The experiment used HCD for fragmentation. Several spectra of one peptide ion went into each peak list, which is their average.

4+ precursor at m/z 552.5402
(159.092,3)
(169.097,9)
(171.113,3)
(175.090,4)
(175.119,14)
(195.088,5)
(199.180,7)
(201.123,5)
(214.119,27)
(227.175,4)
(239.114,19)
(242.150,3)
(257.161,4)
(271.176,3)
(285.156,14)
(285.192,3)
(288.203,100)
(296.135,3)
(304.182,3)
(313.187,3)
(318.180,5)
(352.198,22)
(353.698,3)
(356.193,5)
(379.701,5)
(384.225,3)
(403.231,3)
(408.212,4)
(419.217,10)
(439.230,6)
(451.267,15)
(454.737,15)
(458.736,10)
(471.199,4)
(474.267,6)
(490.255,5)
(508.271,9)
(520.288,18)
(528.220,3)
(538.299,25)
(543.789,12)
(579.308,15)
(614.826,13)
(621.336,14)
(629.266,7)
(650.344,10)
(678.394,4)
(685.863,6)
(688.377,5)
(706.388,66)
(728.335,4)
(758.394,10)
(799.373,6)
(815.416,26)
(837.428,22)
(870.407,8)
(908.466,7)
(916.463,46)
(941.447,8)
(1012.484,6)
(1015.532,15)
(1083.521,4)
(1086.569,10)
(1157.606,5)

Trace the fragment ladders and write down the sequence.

The precursor's neutral mass is 2206.132 Da, given m/z 552.5402 and charge 4+.

Reading from the C-terminal end, the y series starts at water plus a proton (19.018):
y1 175.119: +156.101 = R
y2 288.203: +113.084 = L/I
y3 403.231: +115.028 = D
y4 474.267: +71.036 = A
y5 621.336: +147.069 = F
y6 758.394: +137.058 = H
y7 815.416: +57.022 = G
y8 916.463: +101.047 = T
y9 1015.532: +99.069 = V
y10 1086.569: +71.037 = A
y11 1157.606: +71.037 = A
Beyond the last y ion, up to the whole peptide (MH+): 1049.53 = a gap of unknown composition

For the b series, read from the N-terminus and start from a proton (1.007):
b2 239.114: +238.107 = possibly H + T (order not shown)
b3 352.198: +113.084 = L/I
b4 451.267: +99.069 = V
b5 538.299: +87.032 = S
b7 706.388: +168.089 = possibly A + P (order not shown)
b8 837.428: +131.040 = M
b9 908.466: +71.038 = A

Joining the ladders at b 908.466 and y 1157.606: 142.07 = maybe A + A

Result: <gap 238.107>LVS<gap 168.089>MA<gap 142.07>AAVTGHFADLR, incomplete where a mass is shown. Mass does not tell L from I, so L stands for either.

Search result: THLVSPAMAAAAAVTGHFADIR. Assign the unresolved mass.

238.107 Da is TH, whose residues add up to 238.107.
168.089 Da is PA, whose residues add up to 168.090.
142.07 Da is AA, whose residues add up to 142.074.
Peptide mass: 2206.132 Da (calculated).

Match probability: 99%
Annotation:
169.097 → int(PA)
171.113 → int(AV)
175.119 → y1
195.088 → int(GH)
201.123 → int(VT)
214.119 → int(AAA)
239.114 → b2
242.150 → int(AAV)
271.176 → y2-NH3
285.156 → int(AAAA)
288.203 → y2
296.135 → int(TGH)
313.187 → int(AAAV)
318.180 → b6²⁺
352.198 → b3
353.698 → b7²⁺
379.701 → y6²⁺
403.231 → y3
408.212 → y7²⁺
419.217 → b8²⁺
451.267 → b4
454.737 → b9²⁺
458.736 → y8²⁺
471.199 → int(HFAD)
474.267 → y4
490.255 → b10²⁺
508.271 → y9²⁺
520.288 → b5-H2O
538.299 → b5
543.789 → y10²⁺
579.308 → y11²⁺
614.826 → y12²⁺
621.336 → y5
650.344 → y13²⁺
678.394 → a7
685.863 → y14²⁺
688.377 → b7-H2O
706.388 → b7
758.394 → y6
815.416 → y7
837.428 → b8
908.466 → b9
916.463 → y8
1015.532 → y9
1086.569 → y10
1157.606 → y11